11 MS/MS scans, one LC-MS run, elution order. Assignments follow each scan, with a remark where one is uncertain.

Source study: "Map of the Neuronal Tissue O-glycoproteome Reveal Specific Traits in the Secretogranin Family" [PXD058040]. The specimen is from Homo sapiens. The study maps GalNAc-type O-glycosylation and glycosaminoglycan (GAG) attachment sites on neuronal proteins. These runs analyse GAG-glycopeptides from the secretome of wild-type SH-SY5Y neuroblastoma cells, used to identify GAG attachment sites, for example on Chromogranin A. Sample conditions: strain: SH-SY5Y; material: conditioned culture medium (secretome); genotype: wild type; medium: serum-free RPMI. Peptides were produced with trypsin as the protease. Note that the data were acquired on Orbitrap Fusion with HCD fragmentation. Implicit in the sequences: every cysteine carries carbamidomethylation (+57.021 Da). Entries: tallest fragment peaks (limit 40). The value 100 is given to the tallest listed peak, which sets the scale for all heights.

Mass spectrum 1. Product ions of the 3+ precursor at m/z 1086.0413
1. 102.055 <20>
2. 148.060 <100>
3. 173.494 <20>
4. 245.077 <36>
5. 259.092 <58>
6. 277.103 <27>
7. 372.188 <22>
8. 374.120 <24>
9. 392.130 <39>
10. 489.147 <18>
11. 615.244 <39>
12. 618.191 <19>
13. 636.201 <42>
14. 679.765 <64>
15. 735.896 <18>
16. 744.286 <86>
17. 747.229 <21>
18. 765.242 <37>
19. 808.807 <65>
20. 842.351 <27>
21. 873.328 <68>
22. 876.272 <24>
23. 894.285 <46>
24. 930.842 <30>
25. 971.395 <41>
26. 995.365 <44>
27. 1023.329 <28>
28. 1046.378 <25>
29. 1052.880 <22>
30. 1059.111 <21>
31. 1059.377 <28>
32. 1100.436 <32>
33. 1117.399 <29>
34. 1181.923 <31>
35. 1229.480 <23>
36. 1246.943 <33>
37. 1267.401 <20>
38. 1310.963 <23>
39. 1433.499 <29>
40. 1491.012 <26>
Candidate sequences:
1. KNEPEDEEEEEEEEDEDEEEEDEDEE (prob. 99%)
Assigned peaks:
102.055	imm E
148.060	y1
245.077	internal ED
259.092	y2-H2O
277.103	y2
372.188	b3
374.120	y3-H2O
392.130	y3
489.147	internal EDED
615.244	b10++
618.191	y5-H2O
636.201	y5
679.765	b11++
744.286	b12++
747.229	y6-H2O
765.242	y6
808.807	b13++
842.351	b7
873.328	b14++
876.272	y7-H2O
894.285	y7
930.842	b15++
971.395	b8
995.365	b16++
1023.329	y8
1052.880	b17++
1100.436	b9
1117.399	b18++
1181.923	b19++
1229.480	b10
1267.401	y10
1310.963	b21++

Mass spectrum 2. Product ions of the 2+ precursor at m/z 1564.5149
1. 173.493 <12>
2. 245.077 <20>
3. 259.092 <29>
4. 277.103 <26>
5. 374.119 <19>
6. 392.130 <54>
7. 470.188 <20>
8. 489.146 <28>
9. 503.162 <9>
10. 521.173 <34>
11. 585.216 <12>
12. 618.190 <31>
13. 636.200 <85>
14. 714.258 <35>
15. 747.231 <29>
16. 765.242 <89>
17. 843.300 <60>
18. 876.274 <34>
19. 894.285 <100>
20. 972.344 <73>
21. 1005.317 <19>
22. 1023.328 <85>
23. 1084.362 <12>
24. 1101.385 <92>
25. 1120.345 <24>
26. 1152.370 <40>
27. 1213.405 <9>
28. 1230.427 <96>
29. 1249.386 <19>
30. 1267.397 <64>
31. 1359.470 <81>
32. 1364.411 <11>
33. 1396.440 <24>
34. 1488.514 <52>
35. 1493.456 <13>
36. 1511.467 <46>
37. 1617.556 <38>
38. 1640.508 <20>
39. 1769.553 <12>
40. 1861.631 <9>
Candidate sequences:
1. NEPEDEEEEEEEEDEDEEEEDEDEE (prob. 99%)
Assigned peaks:
245.077	internal ED
259.092	y2-H2O
277.103	y2
374.119	y3-H2O
392.130	y3
470.188	b4
489.146	internal EDED
503.162	y4-H2O
521.173	y4
585.216	b5
618.190	y5-H2O
636.200	y5
714.258	b6
747.231	y6-H2O
765.242	y6
843.300	b7
876.274	y7-H2O
894.285	y7
972.344	b8
1005.317	y8-H2O
1023.328	y8
1084.362	b9-NH3
1101.385	b9
1152.370	y9
1213.405	b10-NH3
1230.427	b10
1249.386	y10-H2O
1267.397	y10
1359.470	b11
1396.440	y11
1488.514	b12
1493.456	y12-H2O
1511.467	y12
1617.556	b13
1640.508	y13
1769.553	y14
1861.631	b15

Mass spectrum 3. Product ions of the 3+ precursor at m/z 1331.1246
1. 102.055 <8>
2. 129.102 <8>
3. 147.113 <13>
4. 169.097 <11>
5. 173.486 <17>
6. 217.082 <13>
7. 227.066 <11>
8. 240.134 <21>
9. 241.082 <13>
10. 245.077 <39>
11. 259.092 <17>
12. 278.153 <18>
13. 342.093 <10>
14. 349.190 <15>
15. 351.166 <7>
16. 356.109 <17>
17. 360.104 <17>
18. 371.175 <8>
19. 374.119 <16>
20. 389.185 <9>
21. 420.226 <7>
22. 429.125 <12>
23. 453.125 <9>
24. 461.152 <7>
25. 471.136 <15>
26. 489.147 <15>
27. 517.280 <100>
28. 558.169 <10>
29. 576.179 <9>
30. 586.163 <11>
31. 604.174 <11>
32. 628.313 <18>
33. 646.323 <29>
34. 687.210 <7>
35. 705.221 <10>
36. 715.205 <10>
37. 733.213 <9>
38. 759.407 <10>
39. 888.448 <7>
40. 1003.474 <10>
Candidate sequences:
1. EDSDEEEDDDSEEDEEDDEDEDEDEDEIEPAAMK (prob. 90%)
Assigned peaks:
102.055	a1
129.102	y1-H2O
147.113	y1
169.097	internal PA
217.082	a2
227.066	b2-H2O
240.134	internal PAA
241.082	internal EE-H2O
245.077	b2
259.092	internal EE
278.153	y2
342.093	internal EDD-H2O
349.190	y3
356.109	internal DEE-H2O
360.104	internal EDD
371.175	internal PAAM
374.119	internal DEE
420.226	y4
429.125	b4-H2O
461.152	internal SDEE
489.147	internal EEDD
517.280	y5
558.169	b5-H2O
576.179	b5
628.313	y6-H2O
646.323	y6
687.210	b6-H2O
705.221	b6
759.407	y7
888.448	y8
1003.474	y9

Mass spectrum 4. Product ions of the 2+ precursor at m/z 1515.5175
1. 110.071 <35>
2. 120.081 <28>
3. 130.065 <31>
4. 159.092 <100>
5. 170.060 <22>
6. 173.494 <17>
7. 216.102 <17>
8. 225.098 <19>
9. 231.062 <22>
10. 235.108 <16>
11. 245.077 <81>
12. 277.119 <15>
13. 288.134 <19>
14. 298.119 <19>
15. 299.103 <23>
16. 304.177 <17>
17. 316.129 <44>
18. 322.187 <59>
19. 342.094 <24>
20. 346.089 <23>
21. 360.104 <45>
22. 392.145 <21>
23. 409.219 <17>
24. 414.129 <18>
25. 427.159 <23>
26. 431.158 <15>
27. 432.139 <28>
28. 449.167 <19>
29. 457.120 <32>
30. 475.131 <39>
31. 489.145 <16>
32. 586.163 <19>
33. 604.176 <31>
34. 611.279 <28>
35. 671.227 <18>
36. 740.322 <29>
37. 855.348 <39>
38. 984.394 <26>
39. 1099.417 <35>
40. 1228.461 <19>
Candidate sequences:
1. AIHSSDEDEDEDDEEDFEDDDEWED (prob. 90%)
Assigned peaks:
110.071	imm H
120.081	imm F
159.092	imm W
225.098	internal HS
231.062	internal DD
245.077	y2-H2O
277.119	internal FE
288.134	internal EW-CO
298.119	internal EW-H2O
304.177	b3-H2O
316.129	internal EW
322.187	b3
342.094	internal DED-H2O
346.089	internal DDD
360.104	internal DED
392.145	internal EDF
409.219	b4
427.159	internal HSSD
431.158	y3-H2O
449.167	y3
475.131	internal DEDD
489.145	internal DEDE
611.279	b6
740.322	b7
855.348	b8
984.394	b9
1099.417	b10
1228.461	b11

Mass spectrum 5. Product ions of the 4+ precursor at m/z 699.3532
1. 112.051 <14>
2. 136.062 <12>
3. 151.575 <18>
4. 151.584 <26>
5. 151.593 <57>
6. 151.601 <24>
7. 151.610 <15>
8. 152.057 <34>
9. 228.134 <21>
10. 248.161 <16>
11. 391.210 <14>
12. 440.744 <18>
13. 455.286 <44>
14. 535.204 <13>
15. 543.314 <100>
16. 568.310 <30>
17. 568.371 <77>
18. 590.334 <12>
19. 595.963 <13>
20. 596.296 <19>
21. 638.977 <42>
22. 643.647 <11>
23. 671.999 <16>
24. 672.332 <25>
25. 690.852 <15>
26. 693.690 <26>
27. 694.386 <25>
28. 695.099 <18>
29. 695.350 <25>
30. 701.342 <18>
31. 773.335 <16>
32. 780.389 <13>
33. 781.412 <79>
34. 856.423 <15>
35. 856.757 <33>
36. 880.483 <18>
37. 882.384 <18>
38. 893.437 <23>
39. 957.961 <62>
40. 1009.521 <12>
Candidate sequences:
1. VQVEYKGETKSFYPEEVSSM(+15.99)VLTK (prob. 90%)
Assigned peaks:
228.134	b2
248.161	y2
391.210	y7++
440.744	y8++
595.963	b15+++
596.296	b15+++ iso1
638.977	b16+++
671.999	b17+++
672.332	b17+++ iso1
694.386	y6
695.099	precursor-NH3++++
695.350	precursor-NH3++++ iso1
780.389	b13++
781.412	y7
856.423	y22+++
856.757	y22+++ iso1
880.483	y8
893.437	b15++
957.961	b16++
1009.521	y9

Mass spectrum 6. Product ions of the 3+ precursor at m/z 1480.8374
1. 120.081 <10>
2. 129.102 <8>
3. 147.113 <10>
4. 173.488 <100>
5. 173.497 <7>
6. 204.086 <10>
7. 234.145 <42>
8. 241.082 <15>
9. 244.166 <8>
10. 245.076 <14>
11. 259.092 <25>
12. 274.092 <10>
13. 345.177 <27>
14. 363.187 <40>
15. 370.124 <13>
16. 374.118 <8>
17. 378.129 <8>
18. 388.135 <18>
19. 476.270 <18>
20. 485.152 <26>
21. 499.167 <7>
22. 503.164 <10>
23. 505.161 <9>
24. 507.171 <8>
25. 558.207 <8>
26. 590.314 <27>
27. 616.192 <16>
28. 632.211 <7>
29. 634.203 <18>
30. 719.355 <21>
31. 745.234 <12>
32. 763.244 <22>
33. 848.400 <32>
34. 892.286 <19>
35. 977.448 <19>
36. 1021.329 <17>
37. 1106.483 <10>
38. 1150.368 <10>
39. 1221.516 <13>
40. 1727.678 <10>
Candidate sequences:
1. EEEDMEEEENDDDDDDDDEEDGVFDDEDEEEENIESK (prob. 99%)
Assigned peaks:
120.081	imm F
129.102	y1-H2O
147.113	y1
234.145	y2
241.082	b2-H2O
245.076	internal ED
259.092	b2
345.177	y3-H2O
363.187	y3
370.124	b3-H2O
374.118	internal EED
378.129	internal FDD
388.135	b3
476.270	y4
485.152	b4-H2O
503.164	b4
505.161	internal EEDM
507.171	internal FDDE
590.314	y5
616.192	b5-H2O
634.203	b5
719.355	y6
745.234	b6-H2O
763.244	b6
848.400	y7
892.286	b7
977.448	y8
1021.329	b8
1106.483	y9
1150.368	b9
1221.516	y10
1727.678	y14

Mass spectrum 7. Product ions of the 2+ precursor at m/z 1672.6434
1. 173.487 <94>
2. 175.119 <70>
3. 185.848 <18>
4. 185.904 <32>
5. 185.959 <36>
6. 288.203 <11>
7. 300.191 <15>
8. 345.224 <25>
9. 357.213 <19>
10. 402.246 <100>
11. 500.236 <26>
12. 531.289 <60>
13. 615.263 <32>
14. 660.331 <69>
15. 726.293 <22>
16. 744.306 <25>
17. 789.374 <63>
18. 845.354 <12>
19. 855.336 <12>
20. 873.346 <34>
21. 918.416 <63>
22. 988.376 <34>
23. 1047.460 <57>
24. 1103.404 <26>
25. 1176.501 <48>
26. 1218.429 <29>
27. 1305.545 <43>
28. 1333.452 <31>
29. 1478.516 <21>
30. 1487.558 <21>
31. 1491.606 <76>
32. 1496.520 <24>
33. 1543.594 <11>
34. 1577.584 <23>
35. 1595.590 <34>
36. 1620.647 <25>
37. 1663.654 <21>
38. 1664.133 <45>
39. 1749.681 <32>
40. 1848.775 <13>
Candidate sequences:
1. EEIQDEEDDDDYVEEGEEEEEEEEGGLR (prob. 99%)
Assigned peaks:
175.119	y1
288.203	y2
345.224	y3
402.246	y4
500.236	b4
531.289	y5
615.263	b5
660.331	y6
726.293	b6-H2O
744.306	b6
789.374	y7
845.354	a7
855.336	b7-H2O
873.346	b7
918.416	y8
988.376	b8
1047.460	y9
1103.404	b9
1176.501	y10
1218.429	b10
1305.545	y11
1333.452	b11
1478.516	b12-H2O
1491.606	y13
1496.520	b12
1543.594	y26++
1577.584	b13-H2O
1595.590	b13
1620.647	y14
1664.133	precursor-NH3++
1749.681	y15
1848.775	y16

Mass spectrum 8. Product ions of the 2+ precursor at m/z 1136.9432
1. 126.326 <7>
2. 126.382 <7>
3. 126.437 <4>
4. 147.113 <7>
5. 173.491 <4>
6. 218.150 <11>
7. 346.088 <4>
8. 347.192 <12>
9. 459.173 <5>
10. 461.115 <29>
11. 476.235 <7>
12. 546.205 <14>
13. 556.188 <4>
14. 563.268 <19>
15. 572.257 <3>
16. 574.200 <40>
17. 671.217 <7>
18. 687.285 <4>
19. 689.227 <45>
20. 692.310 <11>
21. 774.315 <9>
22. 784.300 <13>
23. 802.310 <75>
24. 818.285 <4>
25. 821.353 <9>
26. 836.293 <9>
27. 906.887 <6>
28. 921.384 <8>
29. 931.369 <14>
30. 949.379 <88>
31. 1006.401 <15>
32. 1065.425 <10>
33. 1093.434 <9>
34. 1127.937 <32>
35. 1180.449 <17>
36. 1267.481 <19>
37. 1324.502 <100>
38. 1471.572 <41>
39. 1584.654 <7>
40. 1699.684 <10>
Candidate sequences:
1. DDDDIDLFGSDDEEESEEAK (prob. 99%)
Assigned peaks:
147.113	y1
218.150	y2
346.088	b3
347.192	y3
459.173	internal DDDI
461.115	b4
476.235	y4
546.205	a5
556.188	b5-H2O
563.268	y5
574.200	b5
671.217	b6-H2O
689.227	b6
692.310	y6
774.315	a7
784.300	b7-H2O
802.310	b7
821.353	y7
906.887	y16++
921.384	a8
931.369	b8-H2O
949.379	b8
1006.401	b9
1065.425	y9
1093.434	b10
1127.937	precursor-H2O++
1180.449	y10
1267.481	y11
1324.502	y12
1471.572	y13
1584.654	y14
1699.684	y15

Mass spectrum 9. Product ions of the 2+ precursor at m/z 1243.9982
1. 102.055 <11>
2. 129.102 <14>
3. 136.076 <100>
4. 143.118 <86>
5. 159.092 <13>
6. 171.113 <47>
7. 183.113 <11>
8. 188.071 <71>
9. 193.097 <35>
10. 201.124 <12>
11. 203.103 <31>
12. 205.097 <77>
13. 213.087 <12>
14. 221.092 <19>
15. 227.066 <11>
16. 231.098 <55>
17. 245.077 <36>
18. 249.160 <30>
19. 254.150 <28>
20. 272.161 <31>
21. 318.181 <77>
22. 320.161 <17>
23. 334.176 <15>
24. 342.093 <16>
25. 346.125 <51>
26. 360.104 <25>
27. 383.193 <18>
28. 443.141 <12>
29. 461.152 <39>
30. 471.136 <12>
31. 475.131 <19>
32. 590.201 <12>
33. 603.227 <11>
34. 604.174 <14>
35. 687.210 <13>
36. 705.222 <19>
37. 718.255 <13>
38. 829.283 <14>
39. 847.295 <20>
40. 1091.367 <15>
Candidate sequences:
1. AVTEDDEDEDDDKEDEVGYIW (prob. 60%)
2. something else (prob. 40%)
Assigned peaks:
102.055	imm E
136.076	imm Y
143.118	a2
159.092	imm W
171.113	b2
183.113	internal VT-H2O
193.097	internal GY-CO
201.124	internal VT
203.103	internal TE-CO
205.097	y1
213.087	internal TE-H2O
221.092	internal GY
227.066	internal ED-H2O
231.098	internal TE
245.077	internal ED
254.150	b3-H2O
272.161	b3
318.181	y2
320.161	internal VGY
334.176	internal GYI
342.093	internal EDD-H2O
346.125	internal TED
360.104	internal EDD
383.193	b4-H2O
461.152	internal TEDD
475.131	internal DDED

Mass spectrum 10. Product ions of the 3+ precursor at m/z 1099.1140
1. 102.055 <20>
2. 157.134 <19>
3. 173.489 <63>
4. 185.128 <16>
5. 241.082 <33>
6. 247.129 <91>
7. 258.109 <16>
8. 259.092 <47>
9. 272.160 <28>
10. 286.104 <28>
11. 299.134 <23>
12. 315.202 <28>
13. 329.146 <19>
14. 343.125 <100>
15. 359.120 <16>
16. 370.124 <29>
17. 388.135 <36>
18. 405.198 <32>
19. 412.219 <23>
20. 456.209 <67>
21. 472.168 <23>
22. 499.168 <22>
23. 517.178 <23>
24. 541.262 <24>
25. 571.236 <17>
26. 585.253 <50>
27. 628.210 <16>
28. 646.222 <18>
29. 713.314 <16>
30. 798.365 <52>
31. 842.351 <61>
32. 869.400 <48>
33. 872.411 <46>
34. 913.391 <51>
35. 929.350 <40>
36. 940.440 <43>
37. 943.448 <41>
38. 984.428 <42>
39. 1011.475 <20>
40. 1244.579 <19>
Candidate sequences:
1. EEEEEEEQPITEPSSEEEREDDASCQGK (prob. 60%)
2. something else (prob. 40%)
Assigned peaks:
102.055	a1
241.082	b2-H2O
259.092	b2
370.124	b3-H2O
388.135	b3
499.168	b4-H2O
517.178	b4
628.210	b5-H2O
646.222	b5

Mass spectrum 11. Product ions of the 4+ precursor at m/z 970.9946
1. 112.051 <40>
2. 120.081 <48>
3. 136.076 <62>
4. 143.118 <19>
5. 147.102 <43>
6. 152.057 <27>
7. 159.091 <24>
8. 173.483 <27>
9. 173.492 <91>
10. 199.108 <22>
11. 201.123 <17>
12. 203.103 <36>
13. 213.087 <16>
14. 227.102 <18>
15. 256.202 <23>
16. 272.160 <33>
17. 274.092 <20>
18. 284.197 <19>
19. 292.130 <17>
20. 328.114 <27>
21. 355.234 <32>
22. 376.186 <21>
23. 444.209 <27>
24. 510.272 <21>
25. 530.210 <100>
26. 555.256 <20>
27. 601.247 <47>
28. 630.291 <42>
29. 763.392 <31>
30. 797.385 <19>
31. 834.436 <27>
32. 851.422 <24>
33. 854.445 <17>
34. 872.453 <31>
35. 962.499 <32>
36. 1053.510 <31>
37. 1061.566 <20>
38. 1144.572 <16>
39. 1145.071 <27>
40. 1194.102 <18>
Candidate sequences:
1. LLQDFFNGRDLNKSINPDEAVAYGAAVQAAILM(+15.99)GDK (prob. 60%)
2. something else (prob. 40%)
Assigned peaks:
120.081	imm F
136.076	imm Y
292.130	internal AYG
355.234	b3
763.392	y7
834.436	y8
872.453	b15-H2O++
962.499	y9
1061.566	y10
1144.572	b20++
1145.071	b20++ iso1
1194.102	b21++